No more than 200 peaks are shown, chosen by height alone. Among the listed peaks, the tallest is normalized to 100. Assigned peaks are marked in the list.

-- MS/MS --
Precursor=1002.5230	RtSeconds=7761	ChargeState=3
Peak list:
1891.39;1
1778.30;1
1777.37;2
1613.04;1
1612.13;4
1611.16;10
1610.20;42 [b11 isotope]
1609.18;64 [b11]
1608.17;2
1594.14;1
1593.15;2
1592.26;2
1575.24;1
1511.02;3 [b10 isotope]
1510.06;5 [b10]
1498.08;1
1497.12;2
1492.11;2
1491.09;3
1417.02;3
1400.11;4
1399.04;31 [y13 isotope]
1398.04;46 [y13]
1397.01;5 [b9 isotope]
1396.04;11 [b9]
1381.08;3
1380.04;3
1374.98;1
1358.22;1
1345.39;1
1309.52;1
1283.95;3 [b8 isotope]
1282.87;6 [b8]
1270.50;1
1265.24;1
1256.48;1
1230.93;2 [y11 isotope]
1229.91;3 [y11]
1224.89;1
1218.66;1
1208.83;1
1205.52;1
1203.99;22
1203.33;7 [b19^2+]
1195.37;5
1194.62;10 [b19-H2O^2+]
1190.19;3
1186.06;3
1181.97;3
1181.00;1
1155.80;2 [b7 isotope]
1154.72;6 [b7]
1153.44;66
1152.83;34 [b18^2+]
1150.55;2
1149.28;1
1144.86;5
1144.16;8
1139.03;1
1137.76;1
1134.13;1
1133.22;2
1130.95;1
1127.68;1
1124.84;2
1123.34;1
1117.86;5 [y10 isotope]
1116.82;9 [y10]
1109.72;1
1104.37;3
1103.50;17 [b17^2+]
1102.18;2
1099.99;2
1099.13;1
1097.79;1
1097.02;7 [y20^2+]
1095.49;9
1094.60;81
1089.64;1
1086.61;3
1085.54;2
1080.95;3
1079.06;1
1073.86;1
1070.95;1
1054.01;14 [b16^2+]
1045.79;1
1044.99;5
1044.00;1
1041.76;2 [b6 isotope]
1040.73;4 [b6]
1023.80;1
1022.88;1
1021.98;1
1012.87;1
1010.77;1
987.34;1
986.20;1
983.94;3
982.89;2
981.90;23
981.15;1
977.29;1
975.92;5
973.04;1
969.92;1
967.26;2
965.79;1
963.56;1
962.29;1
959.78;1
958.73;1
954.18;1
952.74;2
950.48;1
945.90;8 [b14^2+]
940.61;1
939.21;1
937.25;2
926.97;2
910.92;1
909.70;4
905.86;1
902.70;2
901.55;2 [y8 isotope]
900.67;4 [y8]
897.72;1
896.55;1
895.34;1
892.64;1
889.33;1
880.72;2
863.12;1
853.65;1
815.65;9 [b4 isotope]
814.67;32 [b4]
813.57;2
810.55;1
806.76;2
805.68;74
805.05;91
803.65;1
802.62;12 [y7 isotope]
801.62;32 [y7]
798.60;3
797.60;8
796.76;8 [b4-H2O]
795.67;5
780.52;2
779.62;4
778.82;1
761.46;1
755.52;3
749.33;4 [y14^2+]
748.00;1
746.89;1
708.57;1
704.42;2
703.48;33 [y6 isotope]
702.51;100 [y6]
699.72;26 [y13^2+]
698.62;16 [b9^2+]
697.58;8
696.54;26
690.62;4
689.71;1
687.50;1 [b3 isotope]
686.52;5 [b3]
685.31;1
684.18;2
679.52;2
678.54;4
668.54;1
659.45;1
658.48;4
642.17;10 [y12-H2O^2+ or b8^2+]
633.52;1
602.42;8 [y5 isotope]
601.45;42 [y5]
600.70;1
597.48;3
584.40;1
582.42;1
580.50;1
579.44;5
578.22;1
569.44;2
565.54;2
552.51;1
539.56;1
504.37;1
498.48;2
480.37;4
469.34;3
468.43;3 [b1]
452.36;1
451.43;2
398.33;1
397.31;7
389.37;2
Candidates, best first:
- [TMTpro]-YAFQPENQINVPALDTVVTPDDVR	0.99
Calculated mass: 3004.5467 Da
Mass error: +0.2 ppm
Matched intensity: 50%
Bond coverage: 15 of 23
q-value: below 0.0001
Taxon: Homo sapiens

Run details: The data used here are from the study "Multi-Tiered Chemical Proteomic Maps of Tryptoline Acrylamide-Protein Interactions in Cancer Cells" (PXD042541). Sample source (organism): Homo sapiens. Recorded for this sample: strain: Ramos; material: cells. The proteins had been digested by trypsin. The experiment used CID for fragmentation. Fragments were measured at unit resolution, so match them within 0.5 m/z.